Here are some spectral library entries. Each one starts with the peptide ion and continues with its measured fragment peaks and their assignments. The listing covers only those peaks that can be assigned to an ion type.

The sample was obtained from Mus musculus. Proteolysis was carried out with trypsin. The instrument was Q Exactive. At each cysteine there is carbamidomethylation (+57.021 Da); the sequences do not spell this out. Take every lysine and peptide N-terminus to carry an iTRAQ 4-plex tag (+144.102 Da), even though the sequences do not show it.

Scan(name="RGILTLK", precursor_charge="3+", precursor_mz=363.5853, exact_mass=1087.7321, Mz=[685.445,667.436,657.451,618.429,584.401,567.374,556.405,505.347,487.337,471.316,454.290,443.321,404.299,358.232,357.582,343.227,341.205,334.222,330.237,301.210,292.704,291.215,236.162,215.139,187.144,179.620,151.109,145.109], intensity=[2,12,3,3,10,4,14,23,3,28,17,34,48,15,3,3,5,12,3,2,10,100,11,2,14,27,6,9], label=["b5","b5-H2O","a5","y4","b4","b4-NH3","a4","y3","y3-H2O","b3","b3-NH3","a3","y2","b2","p-H2O^3+","b5^2+","b2-NH3","b5-H2O^2+","a2","b1","b4^2+","y1","b3^2+","int. LT","int. LT-CO","b2^2+","b1^2+","tag ion"])
Assignment confidence: 0.99

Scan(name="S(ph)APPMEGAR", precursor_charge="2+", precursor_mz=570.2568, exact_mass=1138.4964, Mz=[828.404,757.366,740.344,739.356,660.312,643.290,583.256,563.261,521.266,512.214,455.197,379.185,330.660,326.153,312.109,303.178,285.168,284.113,246.157,175.119,158.093,145.109,112.087,102.055], intensity=[44,100,14,16,44,7,7,4,34,6,20,5,4,7,30,53,48,17,5,89,25,23,29,6], label=["y8","y7","y7-NH3","b6-H3PO4","y6","y6-NH3","int. PPMEGA","y5","p-H3PO4^2+","int. PPMEG","int. PPME","y7^2+","y6^2+","int. PPM","b1","y3","b2-H3PO4","a1","y2","y1","y1-NH3","tag ion","imm(R-NH3)","imm(E)"])
Assignment confidence: 0.99